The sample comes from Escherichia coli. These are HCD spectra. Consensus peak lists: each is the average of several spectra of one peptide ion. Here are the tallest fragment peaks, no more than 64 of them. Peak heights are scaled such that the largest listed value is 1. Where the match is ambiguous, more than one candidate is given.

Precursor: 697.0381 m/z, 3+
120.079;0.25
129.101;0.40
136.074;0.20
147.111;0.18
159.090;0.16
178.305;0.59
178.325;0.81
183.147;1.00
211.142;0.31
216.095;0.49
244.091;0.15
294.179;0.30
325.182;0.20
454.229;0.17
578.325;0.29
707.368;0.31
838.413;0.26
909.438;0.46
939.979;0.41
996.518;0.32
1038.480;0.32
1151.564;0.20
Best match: PLNELKDKLEAMEGVQFK
How sure: almost certain
Monoisotopic mass: 2088.0925 Da; Share of listed intensity explained: 77%; Bond coverage: 12 of 17; Protein match: Chromosome partition protein MukB (mukB, P22523); Taxon: Escherichia coli; Order taken from the database: L5-K8, G14-Q16
Peak labels:
147.11: y1
294.18: y2
578.33: y5
707.37: y6
838.41: y7
909.44: y8
1038.48: y9
1151.56: y10
939.98: y16²⁺
996.52: y17²⁺
211.14: b2
325.18: b3
454.23: b4
129.10: y1-H2O
183.15: a2
216.10: int NE-CO
244.09: int NE
120.08: imm. F